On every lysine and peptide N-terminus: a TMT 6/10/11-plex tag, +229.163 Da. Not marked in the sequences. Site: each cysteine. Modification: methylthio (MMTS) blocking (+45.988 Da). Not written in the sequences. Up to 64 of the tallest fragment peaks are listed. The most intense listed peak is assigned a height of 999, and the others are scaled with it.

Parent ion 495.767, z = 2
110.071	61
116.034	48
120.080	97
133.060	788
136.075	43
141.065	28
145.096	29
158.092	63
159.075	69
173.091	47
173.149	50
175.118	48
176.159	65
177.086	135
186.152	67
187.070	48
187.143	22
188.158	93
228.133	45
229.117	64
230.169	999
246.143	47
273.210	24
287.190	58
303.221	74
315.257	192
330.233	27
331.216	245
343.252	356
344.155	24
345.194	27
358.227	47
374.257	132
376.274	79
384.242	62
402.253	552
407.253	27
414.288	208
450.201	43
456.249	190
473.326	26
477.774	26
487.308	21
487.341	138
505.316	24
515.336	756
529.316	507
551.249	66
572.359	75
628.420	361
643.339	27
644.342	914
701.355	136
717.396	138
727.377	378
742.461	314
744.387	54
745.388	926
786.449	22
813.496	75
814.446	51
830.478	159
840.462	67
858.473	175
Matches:
1) LADDTLN | very high
Modifications: only the fixed ones | Calculated monoisotopic mass: 989.5232 Da | Bond coverage: 6 of 6 | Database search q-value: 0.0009 | Species: Rattus norvegicus | Order not fixed by the main ion series: none
Identified fragments:
| m/z | ion |
|---|---|
| 116.034 | y1-NH3 |
| 133.060 | y1 |
| 159.075 | AD-CO internal |
| 187.070 | AD internal |
| 228.133 | y2-H2O |
| 229.117 | y2-NH3 |
| 230.169 | whole tag |
| 246.143 | y2 |
| 315.257 | a1 |
| 343.252 | b1 |
| 414.288 | b2 |
| 529.316 | b3 |
| 644.342 | b4 |
| 717.396 | a5 |
| 727.377 | b5-H2O |
| 745.388 | b5 |
| 830.478 | a6 |
| 840.462 | b6-H2O |
| 858.473 | b6 |

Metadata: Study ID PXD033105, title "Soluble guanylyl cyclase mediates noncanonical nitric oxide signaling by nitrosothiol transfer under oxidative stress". Organisms in this study: Mus musculus and Rattus norvegicus. The protease here was trypsin. Mass spectrometer: Q Exactive HF.